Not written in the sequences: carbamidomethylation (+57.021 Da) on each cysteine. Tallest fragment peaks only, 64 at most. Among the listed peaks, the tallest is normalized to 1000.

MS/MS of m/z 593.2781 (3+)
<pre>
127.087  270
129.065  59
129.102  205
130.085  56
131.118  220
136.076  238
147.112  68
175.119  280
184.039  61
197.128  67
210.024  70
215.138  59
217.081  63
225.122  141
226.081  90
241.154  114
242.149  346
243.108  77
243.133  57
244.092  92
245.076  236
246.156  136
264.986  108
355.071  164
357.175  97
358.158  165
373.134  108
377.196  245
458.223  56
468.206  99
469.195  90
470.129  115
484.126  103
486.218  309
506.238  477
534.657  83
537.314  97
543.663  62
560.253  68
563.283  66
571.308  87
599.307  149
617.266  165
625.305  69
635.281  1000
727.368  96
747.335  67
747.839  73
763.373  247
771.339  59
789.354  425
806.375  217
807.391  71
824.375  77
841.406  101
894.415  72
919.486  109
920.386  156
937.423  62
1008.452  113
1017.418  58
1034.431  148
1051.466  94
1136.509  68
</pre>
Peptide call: LQDEIQNMK(+43.01)EEMAR 0.99
Modified residues: carbamylation on K9
Elemental formula: C71H120N22O27S2
Monoisotopic mass: 1776.8135 Da
Precursor error: -0.6 ppm
Matched intensity: 64%
Cleavages seen: 12 of 13
From protein: Vimentin (VIM, P08670)
Neutral mass: 1776.812 Da
Peak labels: 175.119 [y1]; 246.156 [y2]; 377.196 [y3]; 506.238 [y4]; 635.281 [y5]; 806.375 [y6]; 937.423 [y7]; 1051.466 [y8]; 242.149 [b2]; 357.175 [b3]; 486.218 [b4]; 599.307 [b5]; 727.368 [b6]; 841.406 [b7]; 617.266 [y5-H2O]; 789.354 [y6-NH3]; 920.386 [y7-NH3]; 1034.431 [y8-NH3]; 225.122 [b2-NH3]; 468.206 [b4-H2O]; 469.195 [b4-NH3]; 824.375 [b7-NH3]; 458.223 [a4]; 571.308 [a5]; 215.138 [int(EI-CO)]; 217.081 [int(DE-CO)]; 243.108 [int(QN)]; 243.133 [int(EI)]; 244.092 [int(QD)]; 245.076 [int(DE)]; 358.158 [int(DEI)]; 373.134 [int(QDE)]

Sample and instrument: The sample was prepared from Homo sapiens. Conditions of this sample: material: saphenous vein tissue; clinical group: normal saphenous vein; extract: 4 M guanidine hydrochloride extract. Proteolysis: trypsin. The data were collected using HCD fragmentation.